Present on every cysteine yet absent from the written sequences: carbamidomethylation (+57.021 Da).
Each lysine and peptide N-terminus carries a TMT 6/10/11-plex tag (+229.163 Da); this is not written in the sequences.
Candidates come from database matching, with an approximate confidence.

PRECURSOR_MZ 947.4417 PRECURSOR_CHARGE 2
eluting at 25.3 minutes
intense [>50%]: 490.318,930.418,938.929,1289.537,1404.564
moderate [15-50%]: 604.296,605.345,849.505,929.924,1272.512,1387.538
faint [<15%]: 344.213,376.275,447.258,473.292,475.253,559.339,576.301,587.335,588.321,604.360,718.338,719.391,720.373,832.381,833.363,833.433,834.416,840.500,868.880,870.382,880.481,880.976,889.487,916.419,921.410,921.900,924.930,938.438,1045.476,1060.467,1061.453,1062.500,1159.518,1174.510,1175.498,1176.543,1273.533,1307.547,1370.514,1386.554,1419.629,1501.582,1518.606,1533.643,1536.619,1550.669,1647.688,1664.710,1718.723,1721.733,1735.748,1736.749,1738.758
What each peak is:
| m/z | ion |
|---|---|
| 376.28 | y_1 +K |
| 490.32 | y_2 +N |
| 605.35 | y_3 +N[Deamidated] |
| 720.37 | y_4 +D |
| 834.42 | y_5 +N |
| 1062.50 | y_7 +NN |
| 1176.54 | y_8 +N |
| 1419.63 | y_10 +EN |
| 1550.67 | y_11 +M |
| 344.21 | b_1 +N |
| 475.25 | b_2 +M |
| 604.30 | b_3 +E |
| 718.34 | b_4 +N |
| 832.38 | b_5 +N |
| 1060.47 | b_7 +NN |
| 1174.51 | b_8 +N |
| 1289.54 | b_9 +D |
| 1404.56 | b_10 +N[Deamidated] |
| 1518.61 | b_11 +N |
| 473.29 | y_2-NH3 |
| 587.34 | y_3-H2O |
| 588.32 | y_3-NH3 |
| 1045.48 | y_7-NH3 |
| 1159.52 | y_8-NH3 |
| 1533.64 | y_11-NH3 |
| 1272.51 | b_9-NH3 |
| 1386.55 | b_10-H2O |
| 1387.54 | b_10-NH3 |
| 1501.58 | b_11-NH3 |
| 447.26 | a_2 |
| 576.30 | a_3 |
| 938.44 | parent-H2O++ |
| 938.93 | parent-NH3++ |
Proposed peptide: NMENNNNNDN[Deamidated]NK 99%
PTMs: deamidation on N10
Elemental formula: C68[13C]8H122N22[15N]2O30S
Theoretical neutral mass: 1892.8688 Da
Precursor error: -0.0 ppm
Bonds covered: 10 of 11
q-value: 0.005
Taxon: Plasmodium falciparum
Precursor neutral mass: 1892.869 Da
Residues whose order the peaks leave open: none

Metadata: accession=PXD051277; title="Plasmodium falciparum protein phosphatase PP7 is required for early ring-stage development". Sampled organism(s): Plasmodium falciparum 3D7. Sample details: strain: 3D7 DiCre PP7-HA:loxP; material: schizonts (saponin-lysed parasite pellet); medium: RPMI 1640 with Albumax II in human erythrocytes; extract: SMOAC phosphopeptide enrichment, basic reversed-phase fractionation; tmt channels: vehicle (DMSO) vs rapamycin-induced PP7 disruption, 5 each; fraction: fraction 4. Proteolysis: trypsin. The instrument was Orbitrap Eclipse, and the fragmentation method was CID.